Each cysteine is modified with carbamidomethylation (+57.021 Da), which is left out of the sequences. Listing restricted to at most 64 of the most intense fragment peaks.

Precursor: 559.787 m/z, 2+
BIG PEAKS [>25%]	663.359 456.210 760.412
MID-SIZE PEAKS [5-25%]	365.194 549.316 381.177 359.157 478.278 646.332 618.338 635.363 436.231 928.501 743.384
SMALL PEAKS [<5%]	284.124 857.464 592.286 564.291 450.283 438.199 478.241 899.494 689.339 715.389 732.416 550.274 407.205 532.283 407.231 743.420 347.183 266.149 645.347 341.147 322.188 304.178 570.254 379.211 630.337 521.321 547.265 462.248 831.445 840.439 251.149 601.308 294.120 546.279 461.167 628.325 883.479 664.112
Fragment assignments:
251.149,HI internal
266.149,PPA internal
284.124,PAD internal
322.188,HIA internal
341.147,y(4)-H2O
347.183,b(3)-H2O
359.157,y(4)
365.194,b(3)
379.211,QHI internal
381.177,PPAD internal
436.231,HIAN internal
438.199,y(5)-H2O
450.283,a(4)
456.210,y(5)
478.278,b(4)
521.321,a(5)
532.283,b(5)-NH3
549.316,b(5)
570.254,y(6)
635.363,a(6)
645.347,b(6)-H2O
646.332,b(6)-NH3
663.359,b(6)
732.416,a(7)
743.384,b(7)-NH3
760.412,b(7)
840.439,b(8)-NH3
857.464,b(8)
928.501,b(9)
First choice: VQHIANPPADG (secure)
Monoisotopic mass: 1117.5516 Da | Backbone bonds with an ion: 7 of 10 | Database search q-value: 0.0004 | Observed mass: 1117.559 Da | Stretches of unproven order: V1-H3, D10-G11

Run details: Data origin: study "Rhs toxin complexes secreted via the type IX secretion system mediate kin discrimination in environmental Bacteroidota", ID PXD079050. The specimen is from Chryseobacterium nematophagum. Sample conditions: material: culture supernatant (secreted proteins); genotype: wild type; time: overnight culture; extract: TCA precipitation. Digestion protease: trypsin. MS/MS acquired on timsTOF HT.